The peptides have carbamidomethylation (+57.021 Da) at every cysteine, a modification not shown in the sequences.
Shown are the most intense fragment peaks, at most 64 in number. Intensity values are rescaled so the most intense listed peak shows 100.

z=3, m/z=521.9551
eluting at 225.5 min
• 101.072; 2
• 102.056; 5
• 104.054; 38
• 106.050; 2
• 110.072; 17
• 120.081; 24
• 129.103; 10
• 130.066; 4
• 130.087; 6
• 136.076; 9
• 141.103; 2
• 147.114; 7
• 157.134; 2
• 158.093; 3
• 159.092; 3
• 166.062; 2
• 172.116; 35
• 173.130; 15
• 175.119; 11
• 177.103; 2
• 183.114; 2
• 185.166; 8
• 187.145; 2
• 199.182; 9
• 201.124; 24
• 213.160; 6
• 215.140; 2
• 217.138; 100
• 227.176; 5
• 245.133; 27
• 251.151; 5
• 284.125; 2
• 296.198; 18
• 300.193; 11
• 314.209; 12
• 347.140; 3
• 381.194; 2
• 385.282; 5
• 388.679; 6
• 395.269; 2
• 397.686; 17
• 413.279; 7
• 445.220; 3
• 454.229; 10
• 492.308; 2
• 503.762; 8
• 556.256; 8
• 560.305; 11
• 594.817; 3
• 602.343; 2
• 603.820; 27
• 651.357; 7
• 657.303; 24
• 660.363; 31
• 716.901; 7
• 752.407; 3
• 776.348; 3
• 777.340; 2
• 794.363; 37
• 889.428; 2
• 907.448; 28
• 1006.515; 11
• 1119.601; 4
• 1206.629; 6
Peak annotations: 104.054 -> immonium M | 110.072 -> immonium H | 136.076 -> immonium Y | 158.093 -> y1-NH3 | 173.130 -> internal LS-CO | 175.119 -> y1 | 183.114 -> internal LS-H2O | 185.166 -> internal LV-CO | 199.182 -> internal LL-CO | 201.124 -> internal LS | 213.160 -> internal LV | 217.138 -> a2 | 227.176 -> internal LL | 245.133 -> b2 | 251.151 -> internal LH | 296.198 -> internal LLS-H2O | 300.193 -> internal SLV | 314.209 -> internal LLS | 388.679 -> y6-H2O++ | 397.686 -> y6++ | 413.279 -> internal LSLV | 445.220 -> y7-H2O++ | 454.229 -> y7++ | 503.762 -> y8++ | 556.256 -> y4 | 560.305 -> y9++ | 594.817 -> y10-H2O++ | 603.820 -> y10++ | 651.357 -> y11-H2O++ | 657.303 -> y5 | 660.363 -> y11++ | 716.901 -> y12++ | 776.348 -> y6-H2O | 777.340 -> y6-NH3 | 794.363 -> y6 | 907.448 -> y7 | 1006.515 -> y8 | 1119.601 -> y9 | 1206.629 -> y10
Best hit: MLLSLVLHTYSMR (0.99)
Calculated mass: 1562.8313 Da
Error: +7.8 ppm
Bond coverage: 10 of 12
Protein: 1-acyl-sn-glycerol-3-phosphate acyltransferase epsilon (AGPAT5, Q9NUQ2)
Residues: 1-13
Neutral mass: 1562.843 Da
Order not shown by the fragments: Y10-M12

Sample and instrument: Biological source: Homo sapiens. Recorded for this sample: material: cell line; strain: TYKNU. Proteins were digested with trypsin. The technique used to fragment the peptides was HCD.